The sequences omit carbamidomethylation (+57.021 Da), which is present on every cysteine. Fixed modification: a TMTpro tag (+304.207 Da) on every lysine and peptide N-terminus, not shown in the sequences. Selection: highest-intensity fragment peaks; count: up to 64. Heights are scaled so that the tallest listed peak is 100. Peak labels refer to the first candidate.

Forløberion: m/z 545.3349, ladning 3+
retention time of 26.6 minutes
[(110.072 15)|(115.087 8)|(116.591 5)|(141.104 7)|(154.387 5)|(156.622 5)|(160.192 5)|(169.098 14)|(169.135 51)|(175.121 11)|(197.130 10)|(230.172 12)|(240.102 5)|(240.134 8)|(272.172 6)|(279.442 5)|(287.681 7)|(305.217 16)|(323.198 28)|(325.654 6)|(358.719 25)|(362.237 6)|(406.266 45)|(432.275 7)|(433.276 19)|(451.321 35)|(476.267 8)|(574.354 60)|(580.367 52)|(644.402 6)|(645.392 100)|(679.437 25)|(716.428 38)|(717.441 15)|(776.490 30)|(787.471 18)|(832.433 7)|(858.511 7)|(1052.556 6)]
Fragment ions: 141.104 [int PA-CO], 169.098 [int PA], 169.135 [int PV-CO], 197.130 [int PV], 240.134 [int PAA], 305.217 [tag ion], 406.266 [b1], 451.321 [y1], 574.354 [b3], 580.367 [y2], 645.392 [b4], 679.437 [y3], 716.428 [b5], 776.490 [y4], 787.471 [b6], 858.511 [b7]
Best match: TPAAAAAPVEK - 99%
Modified residues: only the fixed ones | Molecular formula: C61[13C]14H126N14[15N]4O21 | Calculated monoisotopic mass: 1632.9696 Da | Mass error: +8.1 ppm | Intensity explained: 70% | Cleavages seen: 9 of 10 | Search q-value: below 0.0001 | Source protein: CAP-Gly domain-containing linker protein 1 (Clip1, Q922J3) | Protein positions: 25-35 | Organism: Mus musculus | Precursor neutral mass: 1632.983 Da | Order not fixed by the main ion series: P2-A3

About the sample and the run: The sample is from Mus musculus. Proteolytic enzyme: trypsin. Instrument = Orbitrap Fusion Lumos.